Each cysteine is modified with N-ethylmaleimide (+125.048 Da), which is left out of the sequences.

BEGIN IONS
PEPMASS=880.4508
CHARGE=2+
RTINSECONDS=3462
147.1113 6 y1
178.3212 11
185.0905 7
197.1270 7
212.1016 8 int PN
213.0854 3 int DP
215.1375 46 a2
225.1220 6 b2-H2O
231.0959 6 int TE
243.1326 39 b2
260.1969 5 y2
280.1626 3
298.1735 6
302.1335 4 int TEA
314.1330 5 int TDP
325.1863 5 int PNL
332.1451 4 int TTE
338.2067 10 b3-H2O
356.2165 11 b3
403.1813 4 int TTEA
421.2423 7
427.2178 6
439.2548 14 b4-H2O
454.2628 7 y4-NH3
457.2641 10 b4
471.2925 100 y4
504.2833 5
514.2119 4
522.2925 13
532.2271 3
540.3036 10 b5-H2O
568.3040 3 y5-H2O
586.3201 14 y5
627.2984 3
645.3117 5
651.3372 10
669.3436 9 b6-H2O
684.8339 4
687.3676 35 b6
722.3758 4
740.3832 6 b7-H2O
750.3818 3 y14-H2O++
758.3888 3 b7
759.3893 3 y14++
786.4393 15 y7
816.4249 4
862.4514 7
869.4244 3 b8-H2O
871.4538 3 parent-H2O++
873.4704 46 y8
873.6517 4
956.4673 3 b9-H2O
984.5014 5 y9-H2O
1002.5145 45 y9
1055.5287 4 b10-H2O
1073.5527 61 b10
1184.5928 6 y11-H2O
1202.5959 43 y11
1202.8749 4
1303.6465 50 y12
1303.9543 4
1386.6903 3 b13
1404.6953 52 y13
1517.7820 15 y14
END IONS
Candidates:
* EILTTEAESVTDPNLK	0.99
Formula: C75H126N18O30
Mass error: -1.0 ppm
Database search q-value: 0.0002
Observed mass: 1758.887 Da

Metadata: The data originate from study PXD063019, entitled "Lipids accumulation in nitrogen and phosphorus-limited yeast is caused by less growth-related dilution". Species in the dataset: Yarrowia lipolytica and Rhodotorula toruloides. Experimental condition: strain: IFO0880; material: cells; method: label-free data-dependent acquisition, Orbitrap Fusion Lumos. For digestion, trypsin was used. Which fragmentation method? HCD.